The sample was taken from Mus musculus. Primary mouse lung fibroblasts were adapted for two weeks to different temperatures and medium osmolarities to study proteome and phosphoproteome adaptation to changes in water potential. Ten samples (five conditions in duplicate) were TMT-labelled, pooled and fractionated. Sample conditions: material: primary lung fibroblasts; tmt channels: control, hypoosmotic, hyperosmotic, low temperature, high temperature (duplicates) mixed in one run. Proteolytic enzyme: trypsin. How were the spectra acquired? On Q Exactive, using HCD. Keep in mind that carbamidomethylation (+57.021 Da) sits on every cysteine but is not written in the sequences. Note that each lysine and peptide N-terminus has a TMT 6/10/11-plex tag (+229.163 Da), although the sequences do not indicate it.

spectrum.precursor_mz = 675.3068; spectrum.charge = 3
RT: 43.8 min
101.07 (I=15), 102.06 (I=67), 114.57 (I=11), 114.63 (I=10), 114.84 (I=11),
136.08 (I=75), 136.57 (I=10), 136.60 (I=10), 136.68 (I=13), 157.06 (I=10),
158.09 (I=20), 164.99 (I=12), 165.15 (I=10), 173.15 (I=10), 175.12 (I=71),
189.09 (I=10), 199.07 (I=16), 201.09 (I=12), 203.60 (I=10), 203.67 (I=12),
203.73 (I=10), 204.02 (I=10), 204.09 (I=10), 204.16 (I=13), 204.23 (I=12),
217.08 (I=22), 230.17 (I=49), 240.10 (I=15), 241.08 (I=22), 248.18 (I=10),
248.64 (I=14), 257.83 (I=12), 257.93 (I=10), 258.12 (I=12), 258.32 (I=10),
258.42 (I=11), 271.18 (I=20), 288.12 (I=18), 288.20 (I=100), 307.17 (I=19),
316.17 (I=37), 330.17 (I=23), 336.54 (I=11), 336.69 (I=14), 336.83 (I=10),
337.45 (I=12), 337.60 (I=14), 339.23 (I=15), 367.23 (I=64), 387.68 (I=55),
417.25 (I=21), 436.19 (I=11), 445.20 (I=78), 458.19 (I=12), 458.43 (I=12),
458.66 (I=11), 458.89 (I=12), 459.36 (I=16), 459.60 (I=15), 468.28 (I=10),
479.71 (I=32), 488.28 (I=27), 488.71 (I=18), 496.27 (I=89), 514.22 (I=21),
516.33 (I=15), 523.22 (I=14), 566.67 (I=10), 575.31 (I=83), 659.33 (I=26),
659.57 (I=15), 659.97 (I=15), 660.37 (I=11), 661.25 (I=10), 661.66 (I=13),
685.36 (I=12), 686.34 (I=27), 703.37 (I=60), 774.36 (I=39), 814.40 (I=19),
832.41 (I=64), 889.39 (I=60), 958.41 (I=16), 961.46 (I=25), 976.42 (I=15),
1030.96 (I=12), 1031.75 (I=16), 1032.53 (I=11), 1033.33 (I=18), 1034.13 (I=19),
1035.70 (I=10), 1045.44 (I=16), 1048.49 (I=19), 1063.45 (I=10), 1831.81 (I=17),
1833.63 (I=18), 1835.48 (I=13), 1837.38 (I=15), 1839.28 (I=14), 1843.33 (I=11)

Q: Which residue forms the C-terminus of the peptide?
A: Arginine, R.

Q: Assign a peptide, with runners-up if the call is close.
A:
1. HEYDDSSEEQSAEIR (near certain, 99%)

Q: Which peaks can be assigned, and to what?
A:
ion	m/z
y2	288.20
b2	496.27
y5	575.31
b5 2+	445.20
imm. Y	136.08
y1	175.12
imm. E	102.06
b1	367.23
y7	832.41
y6	703.37
b5	889.39
b4 2+	387.68
whole tag	230.17
b4	774.36
b6-H2O 2+	479.71
y6-NH3	686.34
y4	488.28
b3	659.33
y8	961.46
b3 2+	330.17
int(SE)	217.08
y3	417.25
y2-NH3	271.18
y1-NH3	158.09
y7-H2O	814.40
y9	1048.49
b6 2+	488.71
int(SAE)	288.12
int(SE-H2O)	199.07
b7-H2O	1045.44
b6-H2O	958.41
imm. Q	101.07
b6	976.42
a1	339.23
b7-H2O 2+	523.22
b2 2+	248.64
int(AE)	201.09
y6-H2O	685.36
b5-H2O 2+	436.19
int(SE-CO)	189.09
b7	1063.45
a2	468.28

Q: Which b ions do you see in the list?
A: b1, b2, b3, b4, b5, b6 and b7.

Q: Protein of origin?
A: Isoform 2 of RNA-binding protein 10 (Rbm10, Q99KG3-2), residues 55 to 69.